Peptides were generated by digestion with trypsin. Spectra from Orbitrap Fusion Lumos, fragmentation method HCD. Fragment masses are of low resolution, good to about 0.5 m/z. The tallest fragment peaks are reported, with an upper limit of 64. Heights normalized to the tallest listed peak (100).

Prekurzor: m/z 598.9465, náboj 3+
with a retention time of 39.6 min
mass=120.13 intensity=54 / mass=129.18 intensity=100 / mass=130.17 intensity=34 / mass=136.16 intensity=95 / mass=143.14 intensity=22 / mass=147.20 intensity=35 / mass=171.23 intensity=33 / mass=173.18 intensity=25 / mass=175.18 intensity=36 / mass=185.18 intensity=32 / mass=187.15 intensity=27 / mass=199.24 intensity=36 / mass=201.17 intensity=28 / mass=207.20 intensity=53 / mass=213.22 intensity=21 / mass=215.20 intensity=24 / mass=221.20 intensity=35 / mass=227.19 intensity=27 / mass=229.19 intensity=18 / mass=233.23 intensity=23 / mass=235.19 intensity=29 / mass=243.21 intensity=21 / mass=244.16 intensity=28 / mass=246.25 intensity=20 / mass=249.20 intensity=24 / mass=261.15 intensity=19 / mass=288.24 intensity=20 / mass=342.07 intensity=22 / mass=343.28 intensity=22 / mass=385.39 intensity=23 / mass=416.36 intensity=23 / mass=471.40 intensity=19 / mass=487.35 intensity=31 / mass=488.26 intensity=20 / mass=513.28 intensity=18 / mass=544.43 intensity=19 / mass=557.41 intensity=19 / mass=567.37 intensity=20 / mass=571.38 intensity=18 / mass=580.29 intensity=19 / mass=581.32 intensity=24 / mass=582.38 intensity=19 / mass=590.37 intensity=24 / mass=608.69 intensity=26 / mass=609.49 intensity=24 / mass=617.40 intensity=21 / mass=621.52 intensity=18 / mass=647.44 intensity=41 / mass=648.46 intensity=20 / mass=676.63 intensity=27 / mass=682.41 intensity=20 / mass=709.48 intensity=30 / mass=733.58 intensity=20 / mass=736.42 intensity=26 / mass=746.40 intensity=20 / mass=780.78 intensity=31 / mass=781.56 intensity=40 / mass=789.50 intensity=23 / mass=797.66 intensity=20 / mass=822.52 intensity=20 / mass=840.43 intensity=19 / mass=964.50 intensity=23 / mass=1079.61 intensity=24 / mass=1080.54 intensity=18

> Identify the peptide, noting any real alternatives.
AYGSSIHDSMVC[+57.0215]AGLAR, probability 0.99

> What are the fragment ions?
136.16 [imm. Y] | 207.20 [a2] | 647.44 [y6] | 175.18 [y1] | 780.78 [y15 2+] | 487.35 [y5] | 235.19 [b2] | 608.69 [y11 2+] | 1079.61 [y10] | 416.36 [y4 or b8 2+] | 964.50 [y9] | 746.40 [y7] | 648.46 [y6 M+1] | 246.25 [y2] | 1080.54 [y10 M+1] | 229.19 [y2-NH3]

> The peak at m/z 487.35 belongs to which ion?
m/z 487.35, ion y5, the last 5 residues (AGLAR), charge 1+.

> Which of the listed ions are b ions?
b2.

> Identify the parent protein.
Uncharacterized protein (A0A913X2N6), residues 242 to 258 (not unique: other genes encoding it, 1).